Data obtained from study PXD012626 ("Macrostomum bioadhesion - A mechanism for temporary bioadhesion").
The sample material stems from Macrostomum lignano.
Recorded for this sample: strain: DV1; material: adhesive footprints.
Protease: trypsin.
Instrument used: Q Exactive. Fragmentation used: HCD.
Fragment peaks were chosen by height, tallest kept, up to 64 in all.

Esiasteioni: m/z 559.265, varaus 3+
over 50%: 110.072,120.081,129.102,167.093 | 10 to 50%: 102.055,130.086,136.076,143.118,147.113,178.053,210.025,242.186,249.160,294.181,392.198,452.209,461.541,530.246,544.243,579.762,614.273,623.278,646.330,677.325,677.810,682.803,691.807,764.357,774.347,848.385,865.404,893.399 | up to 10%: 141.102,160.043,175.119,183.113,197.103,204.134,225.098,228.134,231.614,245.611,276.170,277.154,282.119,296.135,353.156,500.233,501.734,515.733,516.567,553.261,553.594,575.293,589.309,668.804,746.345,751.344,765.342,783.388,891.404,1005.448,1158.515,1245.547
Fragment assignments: y1 at 147.113; y2 at 294.181; y5 at 589.309; y6 at 783.388; y6^2 at 392.198; y8^2 at 500.233; b2 at 277.154; b5 at 677.325; b6 at 764.357; b7 at 893.399; b8^2 at 544.243; b9 at 1158.515; b9^2 at 579.762; b10 at 1245.547; b10^2 at 623.278; b11^2 at 691.807; b12^2 at 765.342; y1-H2O at 129.102; y1-NH3 at 130.086; y2-H2O at 276.170; b6-H2O at 746.345; b10-H2O^2 at 614.273; b11-H2O^2 at 682.803; a2 at 249.160; a7 at 865.404; precursor-H2O^3 at 553.261; precursor-NH3^3 at 553.594; int. SH-CO at 197.103; int. SH at 225.098; int. ASH at 296.135; int. H[+57.0215]AS at 353.156; imm E at 102.055; imm H at 110.072; imm F at 120.081; imm Y at 136.076
Rank 1: YIREDSEH[+57.0215]ASHFK (confidence 65%); alternatively YIREDSEHASH[+57.0215]FK (confidence 5%)
Same sequence; the site is what is uncertain.
Precursor neutral mass: 1674.773 Da